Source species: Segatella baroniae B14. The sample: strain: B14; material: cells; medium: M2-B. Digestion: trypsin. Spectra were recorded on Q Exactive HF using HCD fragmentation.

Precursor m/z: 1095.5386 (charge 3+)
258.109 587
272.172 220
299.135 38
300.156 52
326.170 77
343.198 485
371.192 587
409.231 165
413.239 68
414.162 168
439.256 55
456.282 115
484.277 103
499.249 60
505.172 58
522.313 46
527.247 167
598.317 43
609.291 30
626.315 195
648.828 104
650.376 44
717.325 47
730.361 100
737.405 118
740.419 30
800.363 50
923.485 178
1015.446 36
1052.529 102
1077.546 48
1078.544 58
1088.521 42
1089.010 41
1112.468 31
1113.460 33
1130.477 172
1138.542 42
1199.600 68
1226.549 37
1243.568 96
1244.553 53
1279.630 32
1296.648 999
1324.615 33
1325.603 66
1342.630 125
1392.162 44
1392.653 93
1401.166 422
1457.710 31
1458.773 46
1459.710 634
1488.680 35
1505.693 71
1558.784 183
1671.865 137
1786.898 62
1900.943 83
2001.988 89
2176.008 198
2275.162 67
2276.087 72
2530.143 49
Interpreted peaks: y2 272.17 | y3 409.23 | y4 522.31 | y5 650.38 | y6 737.41 | y7 923.49 | y8 1052.53 | y9 1199.60 | y10 1296.65 | y10++ 648.83 | y11 1459.71 | y11++ 730.36 | y12 1558.78 | y13 1671.87 | y14 1786.90 | y15 1900.94 | y16 2001.99 | y17 2176.01 | y17++ 1088.52 | y23++ 1401.17 | y24++ 1457.71 | b3 258.11 | b4 371.19 | b5 484.28 | y10-NH3 1279.63 | y23-H2O++ 1392.16 | y23-NH3++ 1392.65 | a4 343.20 | a5 456.28 | int. PNS 299.14 | int. ADI 300.16 | int. ADII 413.24 | int. PNSD 414.16 | int. DIIP 439.26 | int. C[Propionamide]TND 505.17 | int. PNSDI 527.25 | int. PNSDIV 626.32
Assignment: AADIIPNSDIVC[Propionamide]TNDLVYPFEWSQIHPR - 0.90
Precursor mass error: -1.0 ppm
Intensity explained: 82%
Backbone bonds with an ion: 19 of 27
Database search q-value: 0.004
Species: Segatella baroniae
Measured neutral mass: 3283.594 Da
Order not fixed by the main ion series: A1-D3, P6-V11, P27-R28